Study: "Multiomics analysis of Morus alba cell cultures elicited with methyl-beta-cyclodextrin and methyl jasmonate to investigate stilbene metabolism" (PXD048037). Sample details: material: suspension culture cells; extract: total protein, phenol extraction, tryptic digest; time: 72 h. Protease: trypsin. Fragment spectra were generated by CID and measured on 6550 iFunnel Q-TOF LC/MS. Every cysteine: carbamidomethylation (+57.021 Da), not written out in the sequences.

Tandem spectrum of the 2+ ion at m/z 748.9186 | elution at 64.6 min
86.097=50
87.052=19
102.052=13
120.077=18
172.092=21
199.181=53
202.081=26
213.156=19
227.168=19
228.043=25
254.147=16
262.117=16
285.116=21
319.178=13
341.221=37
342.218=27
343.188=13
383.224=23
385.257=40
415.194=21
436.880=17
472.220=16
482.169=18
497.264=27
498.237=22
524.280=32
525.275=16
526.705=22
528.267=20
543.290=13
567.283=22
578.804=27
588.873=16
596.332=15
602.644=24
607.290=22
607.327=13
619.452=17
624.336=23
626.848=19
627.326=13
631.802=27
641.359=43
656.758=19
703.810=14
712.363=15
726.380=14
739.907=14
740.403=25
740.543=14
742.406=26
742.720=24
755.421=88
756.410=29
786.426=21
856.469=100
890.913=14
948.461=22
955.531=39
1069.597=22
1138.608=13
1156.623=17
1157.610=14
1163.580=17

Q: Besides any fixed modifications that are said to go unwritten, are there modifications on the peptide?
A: Nope.

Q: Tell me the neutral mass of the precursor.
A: (m/z − 1.00728) × 2 = 1495.823 Da.

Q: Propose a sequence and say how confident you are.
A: LLNSNVTPCLPLR
Match probability: 99%

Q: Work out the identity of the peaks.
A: {"86.10": "imm. L/I", "199.18": "a2", "202.08": "int. NS", "341.22": "b3", "385.26": "y3", "415.19": "int. NSNV", "472.22": "int. TPCL", "524.28": "b5-18", "525.28": "b5-17", "578.80": "y10^2+", "624.34": "b6-17", "627.33": "y11-17^2+", "641.36": "b6", "739.91": "parent-18^2+", "740.40": "parent-17^2+", "742.41": "b7", "755.42": "y6", "856.47": "y7", "955.53": "y8", "1069.60": "y9", "1138.61": "y10-18", "1156.62": "y10"}

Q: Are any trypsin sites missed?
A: Missed cleavages: none.

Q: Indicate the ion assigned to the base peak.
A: The m/z 856.469 peak is y7, meaning the last 7 residues (TPCLPLR), charge 1+.

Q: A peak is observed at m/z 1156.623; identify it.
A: The annotation at m/z 1156.623 is y10, which stands for the last 10 residues (SNVTPCLPLR), charge 1+.